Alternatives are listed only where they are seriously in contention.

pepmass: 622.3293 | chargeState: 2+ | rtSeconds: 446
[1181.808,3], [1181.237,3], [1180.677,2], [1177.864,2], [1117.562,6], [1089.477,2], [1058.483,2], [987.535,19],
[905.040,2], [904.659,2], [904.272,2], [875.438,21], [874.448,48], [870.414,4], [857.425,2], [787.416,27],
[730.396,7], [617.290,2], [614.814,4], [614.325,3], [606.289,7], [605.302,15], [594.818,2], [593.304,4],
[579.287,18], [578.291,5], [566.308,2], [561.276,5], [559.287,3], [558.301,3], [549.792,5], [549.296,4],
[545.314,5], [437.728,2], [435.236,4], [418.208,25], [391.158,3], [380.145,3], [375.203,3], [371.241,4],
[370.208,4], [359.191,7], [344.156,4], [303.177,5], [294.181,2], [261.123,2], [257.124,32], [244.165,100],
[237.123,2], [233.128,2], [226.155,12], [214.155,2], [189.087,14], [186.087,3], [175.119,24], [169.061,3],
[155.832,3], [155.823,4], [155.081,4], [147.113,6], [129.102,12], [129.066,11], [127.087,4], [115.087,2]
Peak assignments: 874.448 is y7, 257.124 is b3, 787.416 is y6, 175.119 is y1, 987.535 is y8, 129.066 is b2, 730.396 is y5, 549.792 is y9-H2O^2+i, 545.314 is y3, 303.177 is y2, 549.296 is y9-H2O^2, 370.208 is b4, 558.301 is y9^2, 437.728 is y7^2, 857.425 is y7-NH3
Putative IDs:
- GAQLSGGQK[GG]QR (confidence 99%)
Formula: C49H86N20O18; Calculated monoisotopic mass: 1242.6429 Da; Explained intensity: 36%; Species: Phaffia rhodozyma; Precursor neutral mass: 1242.644 Da

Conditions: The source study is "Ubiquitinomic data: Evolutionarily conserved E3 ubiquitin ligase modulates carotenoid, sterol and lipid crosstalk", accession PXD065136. Sample: Phaffia rhodozyma. The sample: strain: CBS 6938; material: cells; time: 12 h culture; extract: K-ε-GG ubiquitin remnant peptide enrichment. The proteins underwent trypsin digestion. Data were collected with HCD fragmentation on Q Exactive HF-X.